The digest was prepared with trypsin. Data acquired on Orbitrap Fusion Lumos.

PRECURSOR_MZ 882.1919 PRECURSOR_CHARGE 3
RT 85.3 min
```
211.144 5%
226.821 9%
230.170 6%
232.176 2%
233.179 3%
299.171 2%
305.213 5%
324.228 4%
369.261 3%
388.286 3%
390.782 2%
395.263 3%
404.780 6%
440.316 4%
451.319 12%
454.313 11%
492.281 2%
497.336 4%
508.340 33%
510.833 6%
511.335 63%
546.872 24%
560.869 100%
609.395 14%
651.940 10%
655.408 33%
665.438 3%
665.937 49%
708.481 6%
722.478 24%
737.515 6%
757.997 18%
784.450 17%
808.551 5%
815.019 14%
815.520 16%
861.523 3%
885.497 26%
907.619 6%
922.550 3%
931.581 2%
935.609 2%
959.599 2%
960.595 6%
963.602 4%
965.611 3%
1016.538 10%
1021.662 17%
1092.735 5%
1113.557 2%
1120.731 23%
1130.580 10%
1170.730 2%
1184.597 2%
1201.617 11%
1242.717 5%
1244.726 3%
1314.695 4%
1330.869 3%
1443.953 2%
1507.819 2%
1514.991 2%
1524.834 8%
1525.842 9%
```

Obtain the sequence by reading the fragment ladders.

In neutral form, the 3+ precursor at m/z 882.1919 has a mass of 2643.554 Da.

Series: y; read from: C-terminus; start: water plus a proton (19.018):
y1 451.319: +432.301 = K(+304.21)
y2 508.340: +57.021 = G
y3 655.408: +147.068 = F
y4 784.450: +129.042 = E
y5 885.497: +101.047 = T
y6 1016.538: +131.041 = M
y7 1130.580: +114.042 = N
y8 1201.617: +71.037 = A
y9 1314.695: +113.078 = L/I
y11 1524.834: +210.139 = a gap that fits L/I + P (order open)
Between the last y ion and the whole peptide (MH+): 1119.73 = residues left unassigned

The b series is read from the N-terminus and starts from a proton (1.007):
b1 737.515: +736.508 = K(+304.21) with the terminal +304.21
b2 808.551: +71.036 = A
b3 907.619: +99.068 = V
b4 1021.662: +114.043 = N
b5 1120.731: +99.069 = V
b7 1330.869: +210.138 = a gap that fits L/I + P (order open)
b8 1443.953: +113.084 = L/I
b9 1514.991: +71.038 = A

From these steps alone: (tmtpro)-K(tmtpro)AVNV<210.138>LANMTEFGK(tmtpro). Each L may be isoleucine.

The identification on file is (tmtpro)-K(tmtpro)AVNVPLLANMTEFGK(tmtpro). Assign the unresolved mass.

Gap 210.138 -> PL (210.137)
Whole peptide: calculated 2643.560 Da, measured 2643.554.

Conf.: 99%
Matched peaks: 211.144 (internal-PL), 299.171 (internal-LAN), 305.213 (cleaved tag), 324.228 (internal-PLL), 369.261 (b1++), 395.263 (internal-PLLA), 404.780 (b2++), 451.319 (y1+), 454.313 (b3++), 508.340 (y2+), 511.335 (b4++), 560.869 (b5++), 609.395 (b6++), 655.408 (y3+), 665.937 (b7++), 722.478 (b8++), 737.515 (b1+), 757.997 (b9++), 784.450 (y4+), 808.551 (b2+), 815.019 (b10++), 815.520 (b10++ iso1), 885.497 (y5+), 907.619 (b3+), 922.550 (b12-NH3++), 1016.538 (y6+), 1021.662 (b4+), 1092.735 (a5+), 1113.557 (y7-NH3+), 1120.731 (b5+), 1130.580 (y7+), 1184.597 (y8-NH3+), 1201.617 (y8+), 1314.695 (y9+), 1330.869 (b7+), 1443.953 (b8+), 1507.819 (y11-NH3+), 1514.991 (b9+), 1524.834 (y11+), 1525.842 (y11+ iso1)